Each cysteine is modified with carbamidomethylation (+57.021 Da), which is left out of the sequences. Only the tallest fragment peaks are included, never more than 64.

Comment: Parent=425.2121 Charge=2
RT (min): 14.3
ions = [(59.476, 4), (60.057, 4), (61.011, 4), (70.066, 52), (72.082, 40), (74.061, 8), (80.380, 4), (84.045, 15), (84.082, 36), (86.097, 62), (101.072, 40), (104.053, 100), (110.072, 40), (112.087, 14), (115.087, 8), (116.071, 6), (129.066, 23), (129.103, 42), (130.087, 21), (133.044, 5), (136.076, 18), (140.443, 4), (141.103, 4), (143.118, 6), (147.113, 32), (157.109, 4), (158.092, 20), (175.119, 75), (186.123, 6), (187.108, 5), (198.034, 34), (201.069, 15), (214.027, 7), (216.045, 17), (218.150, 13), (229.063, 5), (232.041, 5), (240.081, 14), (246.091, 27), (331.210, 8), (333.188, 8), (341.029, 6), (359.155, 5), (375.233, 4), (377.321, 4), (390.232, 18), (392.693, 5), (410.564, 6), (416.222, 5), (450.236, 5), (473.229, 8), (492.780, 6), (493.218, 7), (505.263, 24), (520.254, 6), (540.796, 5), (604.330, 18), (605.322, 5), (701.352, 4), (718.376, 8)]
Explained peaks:
y(1) +K: 147.113
y(2) +A: 218.150
y(4) +TA: 390.232
y(5) +D: 505.263
y(6) +V: 604.330
y(7) +N: 718.376
b(2) +MN: 246.091
y(1)-18: 129.103
y(1)-17: 130.087
y(4)-17^2+: 187.108
y(7)-17: 701.352
b(2)-17: 229.063
internal-DTAA: 359.155
Imm-V: 72.082
Imm-T: 74.061
Imm-K-17: 84.082
Imm-M: 104.053
Call: MNVDTAAK
Match confidence: 0.99
Alternative assignments: n/a
Modifications: none
Monoisotopic mass: 848.4062 Da
Precursor error: +4.0 ppm
Matched intensity: 40%
Bonds covered: 6 of 7
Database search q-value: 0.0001
Protein match: Protein-L-isoaspartate O-methyltransferase (pcm, Q0RMA8)
Organism: Frankia alni
Neutral mass: 848.410 Da

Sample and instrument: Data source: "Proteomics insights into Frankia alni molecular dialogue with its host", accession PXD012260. The sample is from Frankia alni ACN14a. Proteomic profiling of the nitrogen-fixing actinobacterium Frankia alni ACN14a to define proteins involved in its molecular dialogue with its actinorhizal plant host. Sample conditions: strain: ACN14a. The proteins underwent trypsin digestion. Mass spectrometer used: Q Exactive.